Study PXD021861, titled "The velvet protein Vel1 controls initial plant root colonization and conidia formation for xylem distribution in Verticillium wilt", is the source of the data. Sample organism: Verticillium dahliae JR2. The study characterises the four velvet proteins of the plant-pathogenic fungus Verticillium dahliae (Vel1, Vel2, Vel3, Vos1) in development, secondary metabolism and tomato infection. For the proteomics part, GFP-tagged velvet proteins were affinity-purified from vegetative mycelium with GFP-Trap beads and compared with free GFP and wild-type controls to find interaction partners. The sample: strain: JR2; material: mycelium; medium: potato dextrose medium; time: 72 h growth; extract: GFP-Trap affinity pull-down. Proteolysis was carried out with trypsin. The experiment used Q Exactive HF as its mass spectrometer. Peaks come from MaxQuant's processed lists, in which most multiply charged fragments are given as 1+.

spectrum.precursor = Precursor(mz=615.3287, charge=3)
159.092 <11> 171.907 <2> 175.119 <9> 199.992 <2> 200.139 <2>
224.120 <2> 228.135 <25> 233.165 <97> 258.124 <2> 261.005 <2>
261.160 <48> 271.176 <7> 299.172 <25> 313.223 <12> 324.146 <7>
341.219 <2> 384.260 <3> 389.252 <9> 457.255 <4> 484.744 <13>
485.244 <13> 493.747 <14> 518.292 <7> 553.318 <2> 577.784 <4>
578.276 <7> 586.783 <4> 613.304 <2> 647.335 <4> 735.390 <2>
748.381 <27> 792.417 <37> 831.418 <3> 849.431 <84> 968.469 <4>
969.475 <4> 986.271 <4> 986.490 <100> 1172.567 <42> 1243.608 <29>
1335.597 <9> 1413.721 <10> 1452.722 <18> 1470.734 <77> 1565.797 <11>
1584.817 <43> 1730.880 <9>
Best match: LFIGGLAWHTTEETLR 0.99
Theoretical neutral mass: 1842.9628 Da; Error: +0.8 ppm; Share of listed intensity explained: 90%; Backbone bonds with an ion: 13 of 15; Protein match: RRM domain-containing protein (BJF96_g7814, A0A2J8BVR1); Precursor neutral mass: 1842.964 Da; Order not fixed by the main ion series: G5-L6, T14-L15
Fragment ions: y1 175.119, y3 389.252, y4 518.292, y5 647.335, y6 748.381, y7 849.431, y8 986.490, y8++ 493.747, y9 1172.567, y9++ 586.783, y10 1243.608, y12 1413.721, y13 1470.734, y14++ 792.417, y15 1730.880, b2 261.160, y2-NH3 271.176, y7-H2O 831.418, y8-H2O 968.469, y8-H2O++ 484.744, y9-H2O++ 577.784, y9-NH3++ 578.276, y10-H2O++ 613.304, y13-H2O 1452.722, y14-H2O 1565.797, a2 233.165, int. IGG 228.135, int. AW 258.124, int. GGLA 299.172, int. WH 324.146, int. IGGL 341.219, imm W 159.092, y8-H2O++ isotope 485.244, y8-H2O isotope 969.475